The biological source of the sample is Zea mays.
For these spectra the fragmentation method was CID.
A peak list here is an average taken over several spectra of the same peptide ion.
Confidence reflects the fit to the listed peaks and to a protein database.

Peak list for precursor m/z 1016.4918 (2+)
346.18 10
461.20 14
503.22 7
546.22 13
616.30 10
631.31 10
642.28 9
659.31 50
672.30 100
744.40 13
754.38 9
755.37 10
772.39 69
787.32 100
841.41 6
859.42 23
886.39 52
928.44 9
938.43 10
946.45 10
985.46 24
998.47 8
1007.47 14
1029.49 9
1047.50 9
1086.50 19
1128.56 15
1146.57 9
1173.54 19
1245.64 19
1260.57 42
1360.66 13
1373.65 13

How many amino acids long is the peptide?
Residues: 19.

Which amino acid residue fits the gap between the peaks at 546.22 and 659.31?
The interval measures 113.09 and matches leucine or isoleucine (L/I), residue mass 113.08.

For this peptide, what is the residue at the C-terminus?
Arginine (R).

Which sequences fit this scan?
1) GVTC(+57.02)QLISSTVVDPNN(+0.98)GNR (prob. 0.90)

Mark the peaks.
y7+: 787.32
y6+: 672.30
b7+: 772.39
y8+: 886.39
b6+: 659.31
y12+: 1260.57
y9+: 985.46
b8+: 859.42
y11+: 1173.54
b12+: 1245.64
y10+: 1086.50
b11-H2O+: 1128.56
y4+: 461.20
p-H2O++: 1007.47
b13+: 1360.66
y13+: 1373.65
a7+: 744.40
b5+: 546.22
a6+: 631.31
b9+: 946.45
y17++: 938.43
b7-NH3+: 755.37
y3+: 346.18
b9-H2O+: 928.44
b10-H2O+: 1029.49
b6-NH3+: 642.28
b11+: 1146.57
b10+: 1047.50
b7-H2O+: 754.38
internal TC(+57.02)QL: 503.22
b8-H2O+: 841.41